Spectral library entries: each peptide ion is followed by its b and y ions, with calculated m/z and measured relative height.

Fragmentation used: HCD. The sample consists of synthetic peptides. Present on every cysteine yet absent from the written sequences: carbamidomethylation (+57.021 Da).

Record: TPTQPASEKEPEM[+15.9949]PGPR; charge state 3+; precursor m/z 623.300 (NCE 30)
BEGIN PEAKS
mz:175.12 ab:6 [y1]
mz:199.11 ab:184 [b2]
mz:213.63 ab:8 [y4(2+)]
mz:272.17 ab:10 [y2]
mz:287.14 ab:7 [y5(2+)]
mz:300.16 ab:47 [b3]
mz:329.19 ab:12 [y3]
mz:400.19 ab:228 [y7(2+)]
mz:426.25 ab:189 [y4]
mz:428.21 ab:196 [b4]
mz:464.71 ab:6 [y8(2+)]
mz:470.74 ab:9 [b9(2+)]
mz:528.76 ab:36 [y9(2+)]
mz:535.26 ab:77 [b10(2+)]
mz:573.28 ab:68 [y5]
mz:583.79 ab:5 [b11(2+)]
mz:593.28 ab:17 [y10(2+)]
mz:596.30 ab:39 [b6]
mz:636.80 ab:71 [y11(2+)]
mz:648.31 ab:9 [b12(2+)]
mz:672.32 ab:68 [y12(2+)]
mz:683.34 ab:14 [b7]
mz:702.32 ab:33 [y6]
mz:720.84 ab:1000 [y13(2+)]
mz:784.87 ab:40 [y14(2+)]
mz:799.38 ab:383 [y7]
mz:812.38 ab:36 [b8]
mz:835.40 ab:155 [y15(2+)]
mz:883.92 ab:29 [y16(2+)]
mz:928.42 ab:95 [y8]
mz:940.47 ab:19 [b9]
mz:1056.51 ab:26 [y9]
mz:1069.52 ab:29 [b10]
mz:1185.56 ab:10 [y10]
mz:1272.59 ab:9 [y11]
mz:1343.63 ab:4 [y12]
mz:1440.68 ab:10 [y13]
END PEAKS

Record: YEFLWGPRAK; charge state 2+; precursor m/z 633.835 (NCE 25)
BEGIN PEAKS
mz:147.11 ab:50 [y1]
mz:218.15 ab:30 [y2]
mz:293.11 ab:742 [b2]
mz:357.71 ab:35 [y6(2+)]
mz:374.25 ab:8 [y3]
mz:414.25 ab:40 [y7(2+)]
mz:440.18 ab:689 [b3]
mz:471.30 ab:224 [y4]
mz:487.78 ab:674 [y8(2+)]
mz:525.26 ab:138 [b8(2+)]
mz:528.33 ab:961 [y5]
mz:552.30 ab:125 [y9(2+)]
mz:553.27 ab:226 [b4]
mz:560.78 ab:13 [b9(2+)]
mz:714.40 ab:1000 [y6]
mz:739.34 ab:108 [b5]
mz:796.37 ab:45 [b6]
mz:827.49 ab:309 [y7]
mz:974.56 ab:408 [y8]
mz:1049.52 ab:16 [b8]
mz:1103.60 ab:42 [y9]
mz:1120.56 ab:35 [b9]
END PEAKS

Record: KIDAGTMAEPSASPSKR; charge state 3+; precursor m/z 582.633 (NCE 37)
BEGIN PEAKS
mz:175.12 ab:186 [y1]
mz:242.19 ab:16 [b2]
mz:243.14 ab:6 [b5(2+)]
mz:244.15 ab:51 [y4(2+)]
mz:287.67 ab:57 [y5(2+)]
mz:293.66 ab:11 [b6(2+)]
mz:303.21 ab:15 [y2]
mz:323.19 ab:13 [y6(2+)]
mz:357.21 ab:33 [b3]
mz:366.70 ab:38 [y7(2+)]
mz:390.25 ab:35 [y3]
mz:394.70 ab:11 [b8(2+)]
mz:415.23 ab:331 [y8(2+)]
mz:485.27 ab:16 [b5]
mz:487.30 ab:329 [y4]
mz:574.33 ab:286 [y5]
mz:586.32 ab:216 [b6]
mz:645.37 ab:340 [y6]
mz:717.36 ab:220 [b7]
mz:732.40 ab:524 [y7]
mz:786.39 ab:12 [b16(2+)]
mz:788.40 ab:177 [b8]
mz:829.45 ab:1000 [y8]
mz:917.44 ab:145 [b9]
mz:958.50 ab:71 [y9]
mz:1029.53 ab:51 [y10]
mz:1160.57 ab:16 [y11]
END PEAKS

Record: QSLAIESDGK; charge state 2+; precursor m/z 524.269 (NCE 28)
BEGIN PEAKS
mz:147.11 ab:38 [y1]
mz:204.13 ab:309 [y2]
mz:216.10 ab:179 [b2]
mz:319.16 ab:54 [y3]
mz:324.66 ab:35 [y6(2+)]
mz:329.18 ab:113 [b3]
mz:360.18 ab:36 [y7(2+)]
mz:400.22 ab:50 [b4]
mz:406.19 ab:316 [y4]
mz:416.72 ab:56 [y8(2+)]
mz:535.24 ab:1000 [y5]
mz:648.32 ab:801 [y6]
mz:719.36 ab:714 [y7]
mz:832.44 ab:396 [y8]
mz:901.43 ab:33 [b9]
mz:919.47 ab:160 [y9]
END PEAKS